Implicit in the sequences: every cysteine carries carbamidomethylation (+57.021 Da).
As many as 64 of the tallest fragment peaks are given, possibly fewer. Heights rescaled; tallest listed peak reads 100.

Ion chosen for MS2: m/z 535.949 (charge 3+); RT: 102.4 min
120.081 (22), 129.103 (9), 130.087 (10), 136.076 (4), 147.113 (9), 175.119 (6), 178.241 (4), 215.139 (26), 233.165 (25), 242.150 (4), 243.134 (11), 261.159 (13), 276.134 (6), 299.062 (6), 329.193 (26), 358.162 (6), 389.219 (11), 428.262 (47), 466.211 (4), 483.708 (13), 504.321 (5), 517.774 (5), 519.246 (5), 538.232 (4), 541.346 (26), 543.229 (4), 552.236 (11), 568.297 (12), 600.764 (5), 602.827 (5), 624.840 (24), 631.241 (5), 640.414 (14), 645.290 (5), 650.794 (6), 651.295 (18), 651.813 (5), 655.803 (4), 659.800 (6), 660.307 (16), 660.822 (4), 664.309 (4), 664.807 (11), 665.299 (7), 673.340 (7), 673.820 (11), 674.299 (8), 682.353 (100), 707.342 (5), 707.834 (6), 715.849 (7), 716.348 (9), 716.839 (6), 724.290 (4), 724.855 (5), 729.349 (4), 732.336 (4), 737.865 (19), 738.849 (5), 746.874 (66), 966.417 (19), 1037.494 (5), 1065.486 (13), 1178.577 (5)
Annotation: y1 (175.119), a2 (215.139), b2 (243.134), y3 (329.193), b3 (358.162), y4 (428.262), y9^2 (517.774), y5 (541.346), y10^2 (568.297), y11^2 (624.840), y6 (640.414), y12^2 (682.353), y13-18^2 (737.865), y13^2 (746.874), b8 (966.417), a9 (1037.494), b9 (1065.486), b10 (1178.577)
Candidates:
1. LEDLTGWEVIVGPR + a sodium ion in place of a proton (+21.982 Da) (site open) [good, 90%]

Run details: Origin (species): Moorella thermoacetica ATCC 39073. Sample conditions: strain: ATCC 39073. The digestion used trypsin. MS2 spectra: HCD, acquired on Orbitrap Fusion Lumos.